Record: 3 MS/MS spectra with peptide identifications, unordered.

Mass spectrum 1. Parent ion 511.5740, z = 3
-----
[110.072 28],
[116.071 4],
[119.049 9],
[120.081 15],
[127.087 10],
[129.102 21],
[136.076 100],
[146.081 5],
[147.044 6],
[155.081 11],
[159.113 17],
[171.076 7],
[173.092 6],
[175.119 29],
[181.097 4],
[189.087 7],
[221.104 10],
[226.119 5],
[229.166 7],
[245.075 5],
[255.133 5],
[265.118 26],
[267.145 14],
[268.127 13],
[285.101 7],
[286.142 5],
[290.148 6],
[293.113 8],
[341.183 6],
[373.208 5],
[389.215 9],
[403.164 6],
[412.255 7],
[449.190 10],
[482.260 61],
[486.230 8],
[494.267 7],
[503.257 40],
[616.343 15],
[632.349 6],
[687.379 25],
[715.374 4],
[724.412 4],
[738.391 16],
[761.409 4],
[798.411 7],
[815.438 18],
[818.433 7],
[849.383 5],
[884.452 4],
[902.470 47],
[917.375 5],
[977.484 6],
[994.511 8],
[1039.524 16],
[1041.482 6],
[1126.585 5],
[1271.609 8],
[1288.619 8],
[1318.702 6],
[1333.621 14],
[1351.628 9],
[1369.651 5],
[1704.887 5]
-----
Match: YENSHSQAINVDR
Match confidence: 99%
Mods: none; Molecular formula: C63H97N21O24; Mass error: -0.9 ppm; Bonds covered: 11 of 12; Taxon: Homo sapiens
Fragment assignments: immonium Y at 136.076, y8 at 902.470, y4 at 503.257, y1 at 175.119, immonium H at 110.072, a2 at 265.118, y6 at 687.379, y7 at 815.438, y9 at 1039.524, y5 at 616.343, y3 at 389.215, y12-H2O at 1351.628, y4-NH3 at 486.230, b2 at 293.113, y7-NH3 at 798.411, y2 at 290.148, y12 at 1369.651, b8 at 917.375, y8-H2O at 884.452

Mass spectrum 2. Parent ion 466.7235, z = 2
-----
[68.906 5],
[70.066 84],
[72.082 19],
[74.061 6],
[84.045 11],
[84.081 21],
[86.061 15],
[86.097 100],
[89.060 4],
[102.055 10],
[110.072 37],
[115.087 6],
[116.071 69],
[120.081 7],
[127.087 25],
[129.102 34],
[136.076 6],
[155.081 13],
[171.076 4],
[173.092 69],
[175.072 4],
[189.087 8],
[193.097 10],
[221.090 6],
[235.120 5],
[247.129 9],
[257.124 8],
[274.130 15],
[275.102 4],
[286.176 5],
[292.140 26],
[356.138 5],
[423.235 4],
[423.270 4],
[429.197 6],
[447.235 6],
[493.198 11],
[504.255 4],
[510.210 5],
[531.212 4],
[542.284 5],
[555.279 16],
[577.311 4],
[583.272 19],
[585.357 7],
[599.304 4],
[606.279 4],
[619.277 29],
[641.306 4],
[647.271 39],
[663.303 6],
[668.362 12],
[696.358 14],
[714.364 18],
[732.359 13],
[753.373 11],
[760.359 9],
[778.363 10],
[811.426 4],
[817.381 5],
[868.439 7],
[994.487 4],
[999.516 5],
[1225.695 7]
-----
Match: GPHM[Oxidation]AHLGP
Match confidence: 99%
Mods: oxidation on M4; Molecular formula: C40H61N13O11S; Mass error: -1.0 ppm; Bonds covered: 6 of 8; Taxon: Homo sapiens
Fragment assignments: immonium L/I at 86.097, immonium P at 70.066, y2 at 173.092, y1 at 116.071, b6 at 647.271, immonium H at 110.072, a6 at 619.277, b3 at 292.140, a2 at 127.087, b6-CH4SO at 583.272, y7-CH4SO at 714.364, b3-H2O at 274.130, b7-CH4SO at 696.358, a7 at 732.359, b2 at 155.081, b8-CH4SO at 753.373, HM[Oxidation]AH internal at 493.198, y7 at 778.363, b7 at 760.359, HM[Oxidation]A internal at 356.138, b5 at 510.210, y3 at 286.176, PH internal at 235.120, b8 at 817.381, y6-CH4SO at 577.311, y4 at 423.235, y8-CH4SO at 811.426, y6 at 641.306

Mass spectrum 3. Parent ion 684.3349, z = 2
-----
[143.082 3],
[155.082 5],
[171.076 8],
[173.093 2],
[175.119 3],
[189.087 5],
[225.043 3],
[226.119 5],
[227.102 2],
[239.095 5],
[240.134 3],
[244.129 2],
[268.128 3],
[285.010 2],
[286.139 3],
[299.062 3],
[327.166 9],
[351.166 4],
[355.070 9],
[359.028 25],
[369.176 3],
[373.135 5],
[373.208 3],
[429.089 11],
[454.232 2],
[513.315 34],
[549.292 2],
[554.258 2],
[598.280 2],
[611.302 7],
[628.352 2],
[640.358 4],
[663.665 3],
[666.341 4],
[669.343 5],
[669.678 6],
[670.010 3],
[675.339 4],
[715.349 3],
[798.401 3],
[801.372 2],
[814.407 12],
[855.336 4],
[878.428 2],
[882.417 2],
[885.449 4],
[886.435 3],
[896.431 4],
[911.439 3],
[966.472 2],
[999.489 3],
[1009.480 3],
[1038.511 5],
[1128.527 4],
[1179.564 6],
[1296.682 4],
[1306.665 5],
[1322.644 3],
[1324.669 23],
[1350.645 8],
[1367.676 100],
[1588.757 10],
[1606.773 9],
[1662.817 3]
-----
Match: [Gln->pyro-Glu]-QKENAGEDPGLAR
Match confidence: 95%
Mods: cyclisation to pyroglutamate on the N-terminus; Molecular formula: C56H90N18O22; Mass error: +5.5 ppm; Bonds covered: 7 of 12; Taxon: Homo sapiens
Fragment assignments: y5 at 513.315, y8 at 814.407, AGED internal at 373.135, b3-H2O at 351.166, y9 at 885.449, y11 at 1128.527, b8 at 855.336, y10 at 999.489, b2 at 240.134, b3 at 369.176, y1 at 175.119, b5 at 554.258, y6 at 628.352

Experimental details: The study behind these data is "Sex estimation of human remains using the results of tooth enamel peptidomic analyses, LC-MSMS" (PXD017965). The specimen is from Homo sapiens. The study tests whether LC-MS/MS peptidomics of tooth enamel can estimate the sex of human remains by detecting X- and Y-chromosome amelogenin peptides. Teeth from 23 individuals of different archaeological age, preservation state and tooth generation (deciduous and permanent) were acid-etched and analysed. Two teeth were etched three times in succession; the others were etched once. The peptides went into the measurement without being digested by a protease. Note that the instrument was Q Exactive.